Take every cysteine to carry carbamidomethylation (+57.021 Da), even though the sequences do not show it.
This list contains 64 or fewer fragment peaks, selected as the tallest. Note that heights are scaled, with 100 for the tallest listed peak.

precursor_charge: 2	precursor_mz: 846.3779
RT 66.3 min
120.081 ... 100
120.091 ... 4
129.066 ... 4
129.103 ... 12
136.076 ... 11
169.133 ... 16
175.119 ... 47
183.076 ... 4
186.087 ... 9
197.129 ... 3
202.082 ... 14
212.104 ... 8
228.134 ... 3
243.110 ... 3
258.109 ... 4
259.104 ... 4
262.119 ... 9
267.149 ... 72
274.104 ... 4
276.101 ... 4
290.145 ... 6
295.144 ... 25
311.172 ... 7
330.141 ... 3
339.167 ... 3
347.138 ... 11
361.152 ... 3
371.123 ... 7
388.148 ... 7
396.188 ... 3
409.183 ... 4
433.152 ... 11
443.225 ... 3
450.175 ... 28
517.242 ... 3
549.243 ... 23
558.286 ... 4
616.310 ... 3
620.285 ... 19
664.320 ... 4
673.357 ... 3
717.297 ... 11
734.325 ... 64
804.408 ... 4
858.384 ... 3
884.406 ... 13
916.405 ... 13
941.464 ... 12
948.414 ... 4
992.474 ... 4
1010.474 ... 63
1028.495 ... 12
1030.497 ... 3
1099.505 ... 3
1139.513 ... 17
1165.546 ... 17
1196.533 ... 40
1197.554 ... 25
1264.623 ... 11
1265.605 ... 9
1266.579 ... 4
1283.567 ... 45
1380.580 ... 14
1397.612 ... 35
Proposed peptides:
  FFNSGEYINAVCDR (secure)
Calculated monoisotopic mass: 1690.7410 Da; Mass error: +0.2 ppm; Matched intensity: 73%; Order not fixed by the main ion series: Y7-I8
Annotated peaks: immonium F (120.081), immonium Y (136.076), y1 (175.119), internal NA (186.087), internal NS (202.082), internal IN (228.134), internal NSG (259.104), internal FN (262.119), a2 (267.149), internal SGE (274.104), y2 (290.145), b2 (295.144), internal NSGE (388.148), b3 (409.183), y3-NH3 (433.152), y3 (450.175), y4 (549.243), y5 (620.285), y6-NH3 (717.297), y6 (734.325), y8 (1010.474), y9 (1139.513), y10 (1196.533), y11 (1283.567), y12-NH3 (1380.580), y12 (1397.612)

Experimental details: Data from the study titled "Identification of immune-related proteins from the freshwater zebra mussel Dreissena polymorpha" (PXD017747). The biological material was derived from Dreissena polymorpha. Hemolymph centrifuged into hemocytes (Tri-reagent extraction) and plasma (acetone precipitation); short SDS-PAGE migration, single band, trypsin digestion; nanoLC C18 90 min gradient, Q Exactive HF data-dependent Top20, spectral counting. Protein cleavage by trypsin. Which instrument? Q Exactive HF.